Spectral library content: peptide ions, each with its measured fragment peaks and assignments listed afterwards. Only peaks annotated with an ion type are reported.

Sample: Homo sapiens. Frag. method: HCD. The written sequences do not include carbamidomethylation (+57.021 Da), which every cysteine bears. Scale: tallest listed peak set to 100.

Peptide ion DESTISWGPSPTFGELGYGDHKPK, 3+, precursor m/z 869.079
187.144 4 internal-TI-CO
197.128 4 internal-TI-H2O
201.123 8 internal-IS
215.138 6 internal-TI
217.082 29 a(2)
226.155 9 y(2)-H2O
243.134 12 internal-EL
244.165 40 y(2)
245.076 66 b(2)
266.161 11 internal-HK
314.098 27 b(3)-H2O
332.108 13 b(3)
372.260 8 y(3)
415.145 71 b(4)-H2O
428.191 4 internal-SWGP
433.157 12 b(4)
509.319 28 y(4)
528.230 27 b(5)-H2O
615.258 8 b(6)-H2O
681.370 12 y(6)
764.384 8 y(14)-H2O(2+)
773.386 44 y(14)(2+)
816.906 4 y(15)(2+)
817.402 6 y(15)(2+) M+1
844.424 8 y(7)
856.422 12 y(16)-H2O(2+)
858.359 5 b(8)-H2O
865.429 44 y(16)(2+)
884.936 21 y(17)-H2O(2+)
885.436 26 y(17)-NH3(2+)
893.942 93 y(17)(2+)
901.451 22 y(8)
977.973 8 y(18)-H2O(2+)
986.981 52 y(18)(2+)
1014.542 15 y(9)
1021.490 9 y(19)-H2O(2+)
1021.994 21 y(19)-NH3(2+)
1030.498 67 y(19)(2+)
1030.997 100 y(19)(2+) M+1
1087.037 10 y(20)(2+)
1087.539 16 y(20)(2+) M+1
1200.604 20 y(11)
1347.667 10 y(12)
1448.706 6 y(13)
1545.763 30 y(14)
1632.803 7 y(15)
1729.842 6 y(16)
Confidence in the match: 99%

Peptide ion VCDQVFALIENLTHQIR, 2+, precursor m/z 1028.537
260.106 12 b(2)
404.121 12 internal-CDQ
503.191 45 b(4)
602.261 12 b(5)
654.367 8 y(5)
767.455 8 y(6)
881.497 27 y(7)
1010.532 53 y(8)
1123.627 60 y(9)
1236.704 50 y(10)
1307.754 72 y(11)
1454.815 100 y(12)
Confidence in the match: 99%

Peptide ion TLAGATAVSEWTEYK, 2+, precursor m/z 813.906
129.066 3 internal-AG
129.103 12 y(1)-H2O
130.087 4 y(1)-NH3
136.076 12 imm(Y)
147.113 17 y(1)
155.082 3 internal-AT-H2O
159.092 3 imm(W)
171.113 4 internal-AV
173.092 4 internal-AT
187.108 3 internal-VS
187.144 100 a(2)
212.103 9 internal-GAT-H2O
213.087 3 internal-TE-H2O
215.139 61 b(2)
230.113 12 internal-GAT
231.097 4 internal-TE
268.164 6 b(3)-H2O
286.177 13 b(3)
301.152 10 internal-AGAT
310.176 16 y(2)
325.186 7 b(4)-H2O
343.197 10 b(4)
386.238 6 a(5)
396.224 13 b(5)-H2O
414.234 7 b(5)
421.208 4 y(3)-H2O
439.223 3 y(3)
497.271 8 b(6)-H2O
540.265 17 y(4)
568.310 13 b(7)-H2O
697.831 6 y(13)-H2O(2+)
726.349 16 y(5)
855.387 12 y(6)
942.422 56 y(7)
1041.491 45 y(8)
1112.523 36 y(9)
1213.573 39 y(10)
1284.614 11 y(11)
1323.613 4 y(12)-H2O
1341.634 31 y(12)
1394.664 8 y(13)-H2O
1412.670 30 y(13)
Confidence in the match: 99%

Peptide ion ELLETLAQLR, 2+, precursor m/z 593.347
175.119 15 y(1)
215.139 75 a(2)
225.123 12 b(2)-H2O
243.134 69 b(2)
288.203 10 y(2)
326.170 9 internal-LET-H2O
338.207 17 b(3)-H2O
344.181 8 internal-LET
356.218 9 b(3)
416.261 16 y(3)
463.276 7 y(8)-H2O(2+)
467.248 2 b(4)-H2O
485.262 2 b(4)
487.298 57 y(4)
600.382 43 y(5)
701.429 100 y(6)
812.461 19 y(7)-H2O
830.472 90 y(7)
925.552 3 y(8)-H2O
943.557 61 y(8)
Confidence in the match: 99%